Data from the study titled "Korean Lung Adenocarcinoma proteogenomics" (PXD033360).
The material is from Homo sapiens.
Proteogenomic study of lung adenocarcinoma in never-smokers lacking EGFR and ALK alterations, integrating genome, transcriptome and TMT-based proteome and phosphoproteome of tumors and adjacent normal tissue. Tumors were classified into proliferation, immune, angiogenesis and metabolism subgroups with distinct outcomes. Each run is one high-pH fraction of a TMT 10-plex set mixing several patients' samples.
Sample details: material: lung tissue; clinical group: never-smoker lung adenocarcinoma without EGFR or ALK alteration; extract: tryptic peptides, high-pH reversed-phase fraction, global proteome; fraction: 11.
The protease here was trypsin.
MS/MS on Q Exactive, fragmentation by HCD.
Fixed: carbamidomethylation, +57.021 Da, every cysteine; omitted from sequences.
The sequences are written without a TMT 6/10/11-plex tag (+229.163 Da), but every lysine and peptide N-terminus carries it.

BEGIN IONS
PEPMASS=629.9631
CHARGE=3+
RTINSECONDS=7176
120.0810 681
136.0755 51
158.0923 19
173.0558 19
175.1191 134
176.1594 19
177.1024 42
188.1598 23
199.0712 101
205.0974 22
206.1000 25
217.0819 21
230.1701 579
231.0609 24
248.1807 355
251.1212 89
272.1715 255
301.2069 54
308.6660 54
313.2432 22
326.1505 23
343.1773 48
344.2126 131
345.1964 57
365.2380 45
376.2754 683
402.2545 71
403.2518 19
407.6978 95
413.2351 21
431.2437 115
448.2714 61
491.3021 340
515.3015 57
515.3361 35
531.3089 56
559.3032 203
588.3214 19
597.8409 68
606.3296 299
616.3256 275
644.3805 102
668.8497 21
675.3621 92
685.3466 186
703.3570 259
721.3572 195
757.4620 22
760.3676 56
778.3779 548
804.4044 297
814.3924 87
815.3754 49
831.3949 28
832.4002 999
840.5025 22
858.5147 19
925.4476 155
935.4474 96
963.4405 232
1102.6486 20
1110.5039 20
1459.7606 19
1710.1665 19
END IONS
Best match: NSQGSEMFGDDDK
Certainty: 99%
Modifications: only the fixed ones
Calculated mass: 1886.8722 Da
Matched intensity: 78%
Backbone bonds with an ion: 12 of 12
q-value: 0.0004
From protein: Desmoplakin (DSP, P15924)
Position in protein: 593-605
Organism: Homo sapiens
Neutral mass: 1886.867 Da
Ion assignments: 832.4002 b6; 376.2754 y1; 120.0810 Imm-F; 230.1701 whole tag; 778.3779 y5; 491.3021 y2; 606.3296 y3; 804.4044 a6; 616.3256 b4; 703.3570 b5; 963.4405 b7; 559.3032 b3; 721.3572 y4; 685.3466 b5-H2O; 925.4476 y6; 344.2126 b1; 431.2437 b2; 199.0712 int SE-H2O; 935.4474 a7; 675.3621 a5; 814.3924 b6-H2O; 531.3089 a3; 760.3676 y5-H2O; 815.3754 b6-NH3; 177.1024 int FG-CO; 231.0609 int DD; 205.0974 int FG; 217.0819 int SE; 413.2351 b2-H2O; 1110.5039 b8; 173.0558 int GD; 403.2518 a2; 588.3214 y3-H2O